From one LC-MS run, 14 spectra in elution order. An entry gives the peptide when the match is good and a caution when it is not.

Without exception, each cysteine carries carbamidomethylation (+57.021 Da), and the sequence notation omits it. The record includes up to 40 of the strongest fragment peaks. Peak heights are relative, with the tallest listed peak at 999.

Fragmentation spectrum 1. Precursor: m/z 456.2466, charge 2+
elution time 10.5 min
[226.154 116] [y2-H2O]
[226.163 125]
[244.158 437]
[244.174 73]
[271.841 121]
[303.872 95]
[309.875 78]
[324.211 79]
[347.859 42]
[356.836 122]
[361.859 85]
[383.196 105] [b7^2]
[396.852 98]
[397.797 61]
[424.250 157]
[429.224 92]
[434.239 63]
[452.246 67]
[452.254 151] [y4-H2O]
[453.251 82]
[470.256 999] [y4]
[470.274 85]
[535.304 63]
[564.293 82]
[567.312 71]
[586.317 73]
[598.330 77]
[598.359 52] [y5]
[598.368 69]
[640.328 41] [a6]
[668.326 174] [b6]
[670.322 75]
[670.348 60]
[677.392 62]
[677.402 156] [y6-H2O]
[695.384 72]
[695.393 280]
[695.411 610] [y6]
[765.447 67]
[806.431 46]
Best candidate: SEPKPEPK (very likely)
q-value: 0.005

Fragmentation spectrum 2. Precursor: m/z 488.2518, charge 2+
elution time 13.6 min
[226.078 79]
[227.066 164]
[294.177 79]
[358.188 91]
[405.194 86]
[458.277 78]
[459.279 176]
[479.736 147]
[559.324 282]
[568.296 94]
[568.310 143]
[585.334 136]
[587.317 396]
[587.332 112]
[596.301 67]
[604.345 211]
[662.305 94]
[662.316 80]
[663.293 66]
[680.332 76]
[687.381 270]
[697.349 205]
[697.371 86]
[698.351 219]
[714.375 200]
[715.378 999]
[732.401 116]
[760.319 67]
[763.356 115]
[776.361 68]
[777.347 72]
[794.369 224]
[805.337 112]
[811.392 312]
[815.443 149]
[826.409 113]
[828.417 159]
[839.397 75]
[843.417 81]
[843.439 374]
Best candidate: unknown

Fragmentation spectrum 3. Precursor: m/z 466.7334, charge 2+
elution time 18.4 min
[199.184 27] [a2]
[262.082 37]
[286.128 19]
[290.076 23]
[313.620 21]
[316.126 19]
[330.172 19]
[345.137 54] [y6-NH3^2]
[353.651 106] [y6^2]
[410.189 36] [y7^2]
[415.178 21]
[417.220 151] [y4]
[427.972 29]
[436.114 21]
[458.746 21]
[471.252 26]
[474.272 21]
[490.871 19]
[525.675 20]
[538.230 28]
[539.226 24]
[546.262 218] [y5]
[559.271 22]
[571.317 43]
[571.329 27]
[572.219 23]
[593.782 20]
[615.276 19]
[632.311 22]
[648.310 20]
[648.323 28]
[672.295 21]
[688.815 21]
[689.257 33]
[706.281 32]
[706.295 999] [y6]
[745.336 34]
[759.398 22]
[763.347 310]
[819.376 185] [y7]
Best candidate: LICENAGR (likely)

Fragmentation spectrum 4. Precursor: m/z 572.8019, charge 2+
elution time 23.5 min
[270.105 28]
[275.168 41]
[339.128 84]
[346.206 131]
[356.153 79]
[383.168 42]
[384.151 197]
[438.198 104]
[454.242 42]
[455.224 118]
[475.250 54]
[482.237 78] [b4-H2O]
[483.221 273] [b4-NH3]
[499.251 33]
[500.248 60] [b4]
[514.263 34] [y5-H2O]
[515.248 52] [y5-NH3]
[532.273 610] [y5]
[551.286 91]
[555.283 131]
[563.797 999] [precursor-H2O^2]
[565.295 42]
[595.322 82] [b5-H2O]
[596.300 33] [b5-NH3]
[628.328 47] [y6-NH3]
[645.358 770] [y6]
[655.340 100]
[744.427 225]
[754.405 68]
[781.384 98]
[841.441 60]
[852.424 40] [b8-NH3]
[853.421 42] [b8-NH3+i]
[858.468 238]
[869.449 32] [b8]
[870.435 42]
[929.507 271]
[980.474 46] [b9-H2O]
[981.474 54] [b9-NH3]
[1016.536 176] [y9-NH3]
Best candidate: [-17.0265]-QKM[+15.9949]ILAANEK (long shot)

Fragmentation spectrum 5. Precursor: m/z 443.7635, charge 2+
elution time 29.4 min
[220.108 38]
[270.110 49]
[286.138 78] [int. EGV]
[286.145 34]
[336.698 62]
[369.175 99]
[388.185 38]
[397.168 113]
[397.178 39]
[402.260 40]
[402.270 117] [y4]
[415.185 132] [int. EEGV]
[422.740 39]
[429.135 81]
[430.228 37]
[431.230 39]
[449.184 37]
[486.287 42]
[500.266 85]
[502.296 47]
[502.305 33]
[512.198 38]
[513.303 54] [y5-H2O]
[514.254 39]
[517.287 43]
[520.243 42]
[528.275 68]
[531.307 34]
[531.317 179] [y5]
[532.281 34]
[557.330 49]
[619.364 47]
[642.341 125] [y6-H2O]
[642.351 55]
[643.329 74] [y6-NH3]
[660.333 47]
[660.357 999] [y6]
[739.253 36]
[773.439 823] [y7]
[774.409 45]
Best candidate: LLEEGVVK (very likely)
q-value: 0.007

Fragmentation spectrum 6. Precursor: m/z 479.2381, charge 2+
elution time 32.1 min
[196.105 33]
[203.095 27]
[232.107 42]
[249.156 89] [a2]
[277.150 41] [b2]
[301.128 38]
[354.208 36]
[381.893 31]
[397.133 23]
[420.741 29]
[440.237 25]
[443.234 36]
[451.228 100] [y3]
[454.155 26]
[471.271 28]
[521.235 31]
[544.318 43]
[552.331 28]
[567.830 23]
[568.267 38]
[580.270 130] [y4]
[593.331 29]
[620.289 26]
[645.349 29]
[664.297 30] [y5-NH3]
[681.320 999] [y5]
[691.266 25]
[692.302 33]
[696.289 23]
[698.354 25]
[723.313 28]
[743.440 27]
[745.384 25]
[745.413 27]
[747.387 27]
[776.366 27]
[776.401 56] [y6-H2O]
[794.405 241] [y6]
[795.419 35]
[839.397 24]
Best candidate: YLTEFER (very likely)
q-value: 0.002

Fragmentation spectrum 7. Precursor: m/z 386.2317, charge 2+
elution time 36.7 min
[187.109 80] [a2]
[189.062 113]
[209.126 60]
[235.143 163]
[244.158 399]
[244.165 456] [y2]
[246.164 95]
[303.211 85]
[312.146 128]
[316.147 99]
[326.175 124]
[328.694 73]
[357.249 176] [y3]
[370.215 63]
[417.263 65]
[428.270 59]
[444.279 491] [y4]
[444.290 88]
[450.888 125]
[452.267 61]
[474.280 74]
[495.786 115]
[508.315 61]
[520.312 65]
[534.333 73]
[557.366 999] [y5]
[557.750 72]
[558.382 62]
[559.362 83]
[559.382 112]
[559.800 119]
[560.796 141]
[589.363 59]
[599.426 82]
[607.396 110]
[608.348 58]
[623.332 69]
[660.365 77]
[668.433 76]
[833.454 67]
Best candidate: DVLSIPK (likely)

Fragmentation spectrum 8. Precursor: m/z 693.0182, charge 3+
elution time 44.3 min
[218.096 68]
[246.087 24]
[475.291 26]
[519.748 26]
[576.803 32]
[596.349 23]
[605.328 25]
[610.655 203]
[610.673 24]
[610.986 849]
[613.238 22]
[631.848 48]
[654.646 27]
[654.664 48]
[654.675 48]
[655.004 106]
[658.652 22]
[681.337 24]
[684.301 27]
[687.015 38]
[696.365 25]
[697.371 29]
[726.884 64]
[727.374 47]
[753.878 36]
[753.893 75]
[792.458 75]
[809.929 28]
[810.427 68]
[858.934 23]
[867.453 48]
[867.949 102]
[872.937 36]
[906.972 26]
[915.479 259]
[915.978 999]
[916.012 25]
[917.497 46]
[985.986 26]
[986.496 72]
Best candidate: unassigned

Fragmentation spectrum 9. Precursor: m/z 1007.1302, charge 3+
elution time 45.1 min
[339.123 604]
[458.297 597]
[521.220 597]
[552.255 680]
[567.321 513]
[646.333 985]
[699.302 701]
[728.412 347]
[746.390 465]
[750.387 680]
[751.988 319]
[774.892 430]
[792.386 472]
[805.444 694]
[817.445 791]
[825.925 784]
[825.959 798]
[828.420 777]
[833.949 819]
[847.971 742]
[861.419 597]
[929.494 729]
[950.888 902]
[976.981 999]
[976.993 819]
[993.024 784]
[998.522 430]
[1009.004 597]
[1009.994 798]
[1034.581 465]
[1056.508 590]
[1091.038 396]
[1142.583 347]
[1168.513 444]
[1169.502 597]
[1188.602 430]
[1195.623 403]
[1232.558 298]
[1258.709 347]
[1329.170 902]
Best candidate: no confident match

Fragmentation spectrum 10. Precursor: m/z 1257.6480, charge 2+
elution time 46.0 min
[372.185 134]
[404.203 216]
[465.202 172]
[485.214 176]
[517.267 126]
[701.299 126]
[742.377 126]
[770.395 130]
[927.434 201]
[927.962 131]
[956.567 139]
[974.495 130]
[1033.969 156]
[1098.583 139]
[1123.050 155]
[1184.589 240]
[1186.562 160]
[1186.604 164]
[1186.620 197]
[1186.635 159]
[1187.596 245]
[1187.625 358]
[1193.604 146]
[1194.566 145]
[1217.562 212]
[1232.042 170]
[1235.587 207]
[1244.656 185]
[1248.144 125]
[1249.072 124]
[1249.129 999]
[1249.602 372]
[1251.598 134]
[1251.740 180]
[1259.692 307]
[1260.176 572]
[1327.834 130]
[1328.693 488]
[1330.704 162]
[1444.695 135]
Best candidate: no peptide assigned

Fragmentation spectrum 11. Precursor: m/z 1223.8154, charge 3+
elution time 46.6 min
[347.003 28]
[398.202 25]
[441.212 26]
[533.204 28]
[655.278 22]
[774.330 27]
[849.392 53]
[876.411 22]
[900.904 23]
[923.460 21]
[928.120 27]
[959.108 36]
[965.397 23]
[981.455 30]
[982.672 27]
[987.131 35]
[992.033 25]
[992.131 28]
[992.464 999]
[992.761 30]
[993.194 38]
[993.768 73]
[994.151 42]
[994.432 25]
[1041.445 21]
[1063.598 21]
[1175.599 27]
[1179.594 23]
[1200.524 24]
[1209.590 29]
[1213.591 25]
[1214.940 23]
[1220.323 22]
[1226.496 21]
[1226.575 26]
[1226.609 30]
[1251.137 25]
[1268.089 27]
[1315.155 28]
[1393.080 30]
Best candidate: not identified

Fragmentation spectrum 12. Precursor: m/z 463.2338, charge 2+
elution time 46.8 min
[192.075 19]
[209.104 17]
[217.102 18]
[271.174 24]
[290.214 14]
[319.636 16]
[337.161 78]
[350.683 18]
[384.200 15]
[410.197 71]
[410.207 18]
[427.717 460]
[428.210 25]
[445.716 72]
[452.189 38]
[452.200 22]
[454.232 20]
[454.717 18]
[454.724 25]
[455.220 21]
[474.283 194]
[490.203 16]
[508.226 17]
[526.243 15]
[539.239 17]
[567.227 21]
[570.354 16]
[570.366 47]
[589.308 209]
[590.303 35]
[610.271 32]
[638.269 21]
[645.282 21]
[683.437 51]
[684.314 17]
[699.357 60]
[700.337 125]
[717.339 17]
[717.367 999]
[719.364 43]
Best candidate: no reliable match

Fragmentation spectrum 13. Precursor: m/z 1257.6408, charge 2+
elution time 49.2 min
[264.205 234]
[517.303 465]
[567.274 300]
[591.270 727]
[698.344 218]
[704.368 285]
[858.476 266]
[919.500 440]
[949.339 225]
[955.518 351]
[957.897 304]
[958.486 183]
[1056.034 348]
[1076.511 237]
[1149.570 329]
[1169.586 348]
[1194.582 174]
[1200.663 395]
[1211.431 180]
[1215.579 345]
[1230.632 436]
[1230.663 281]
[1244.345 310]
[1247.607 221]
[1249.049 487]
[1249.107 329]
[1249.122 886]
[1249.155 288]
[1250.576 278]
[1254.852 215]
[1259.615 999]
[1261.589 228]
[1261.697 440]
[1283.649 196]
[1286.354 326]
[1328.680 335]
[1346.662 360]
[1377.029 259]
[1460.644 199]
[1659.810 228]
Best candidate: unassigned

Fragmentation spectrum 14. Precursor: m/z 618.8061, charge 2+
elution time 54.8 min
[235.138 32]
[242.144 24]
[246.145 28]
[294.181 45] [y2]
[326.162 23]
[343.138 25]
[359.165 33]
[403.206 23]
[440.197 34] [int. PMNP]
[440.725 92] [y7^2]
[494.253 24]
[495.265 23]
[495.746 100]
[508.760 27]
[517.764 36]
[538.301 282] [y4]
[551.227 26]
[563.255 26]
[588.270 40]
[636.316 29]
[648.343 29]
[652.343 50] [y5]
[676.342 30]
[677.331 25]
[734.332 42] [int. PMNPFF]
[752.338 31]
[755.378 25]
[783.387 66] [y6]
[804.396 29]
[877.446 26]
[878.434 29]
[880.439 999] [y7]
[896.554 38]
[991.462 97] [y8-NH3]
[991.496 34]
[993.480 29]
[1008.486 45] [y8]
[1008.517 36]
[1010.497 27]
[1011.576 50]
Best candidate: [+42.0106]-SVQPMNPFFK (very likely)
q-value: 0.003

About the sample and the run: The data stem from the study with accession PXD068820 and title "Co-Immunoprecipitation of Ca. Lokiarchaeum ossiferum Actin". The sample was sourced from Candidatus Lokiarchaeum ossiferum. Recorded for this sample: material: formaldehyde-crosslinked cell lysate; treatment: anti-Lokiactin antibody pull-down; extract: immunoprecipitation, on-bead digest. Protein digestion was performed with trypsin. The peptides were measured on timsTOF HT.